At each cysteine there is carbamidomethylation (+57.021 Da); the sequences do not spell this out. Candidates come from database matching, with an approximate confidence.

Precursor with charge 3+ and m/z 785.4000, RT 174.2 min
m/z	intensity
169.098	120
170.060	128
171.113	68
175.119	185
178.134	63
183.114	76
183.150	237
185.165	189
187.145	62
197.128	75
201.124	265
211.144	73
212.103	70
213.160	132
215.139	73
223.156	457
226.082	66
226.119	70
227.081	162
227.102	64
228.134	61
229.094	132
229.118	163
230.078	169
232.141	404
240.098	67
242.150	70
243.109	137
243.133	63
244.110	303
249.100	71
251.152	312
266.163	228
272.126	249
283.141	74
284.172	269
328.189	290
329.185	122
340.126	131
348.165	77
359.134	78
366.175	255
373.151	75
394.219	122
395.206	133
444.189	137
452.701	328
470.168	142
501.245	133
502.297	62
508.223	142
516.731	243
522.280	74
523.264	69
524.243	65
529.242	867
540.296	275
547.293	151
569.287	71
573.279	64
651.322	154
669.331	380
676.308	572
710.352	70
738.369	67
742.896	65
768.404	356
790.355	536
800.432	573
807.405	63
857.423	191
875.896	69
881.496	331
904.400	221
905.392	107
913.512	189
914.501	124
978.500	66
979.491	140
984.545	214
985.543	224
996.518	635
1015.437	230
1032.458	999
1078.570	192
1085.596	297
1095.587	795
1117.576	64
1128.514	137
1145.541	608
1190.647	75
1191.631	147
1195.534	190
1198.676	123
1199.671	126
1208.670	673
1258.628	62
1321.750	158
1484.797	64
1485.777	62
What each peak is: int(IV-CO) = 185.165 | int(ID-CO) = 201.124 | int(IV) = 213.160 | a2 = 223.156 | int(NN) = 229.094 | int(ID) = 229.118 | int(QI) = 242.150 | int(NQ) = 243.109 | b2 = 251.152 | y2-H2O = 266.163 | y2 = 284.172 | int(IVD) = 328.189 | b3-H2O = 348.165 | b3 = 366.175 | y3-H2O = 394.219 | y3-NH3 = 395.206 | b7-NH3++ = 444.189 | b7++ = 452.701 | a4 = 501.245 | b8-NH3++ = 508.223 | b8++ = 516.731 | y4-H2O = 522.280 | y4-NH3 = 523.264 | b4 = 529.242 | y4 = 540.296 | b9++ = 573.279 | y5-H2O = 651.322 | y5 = 669.331 | b5 = 676.308 | y6 = 768.404 | b6 = 790.355 | y7 = 881.496 | b7 = 904.400 | y8-H2O = 978.500 | y8-NH3 = 979.491 | y8 = 996.518 | b8-NH3 = 1015.437 | b8 = 1032.458 | y9-NH3 = 1078.570 | y9 = 1095.587 | b9-NH3 = 1128.514 | b9 = 1145.541 | y10-H2O = 1190.647 | y10-NH3 = 1191.631 | y10 = 1208.670 | b10 = 1258.628 | y11 = 1321.750
Ranking:
* HIDYFNNQIIVDLVEQQHK picked at isotope +1	90%
PTMs: none
Elemental formula: C106H161N29O32
Theoretical neutral mass: 2352.1862 Da
Matched intensity: 66%
From protein: Unconventional myosin-Id (MYO1D, O94832)
Residues: 432-450
Species: Homo sapiens
Order not fixed by the main ion series: H1-I2, H18-K19

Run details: The specimen is from Homo sapiens. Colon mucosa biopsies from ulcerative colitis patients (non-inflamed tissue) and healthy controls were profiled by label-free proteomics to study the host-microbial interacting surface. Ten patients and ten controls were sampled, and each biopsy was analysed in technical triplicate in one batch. Sample details: material: colon mucosa biopsy (sigmoid); clinical group: healthy control; method: nanoLC C18, Q Exactive Plus, positive DDA, label-free. For digestion, trypsin was used. The spectra were recorded with HCD fragmentation.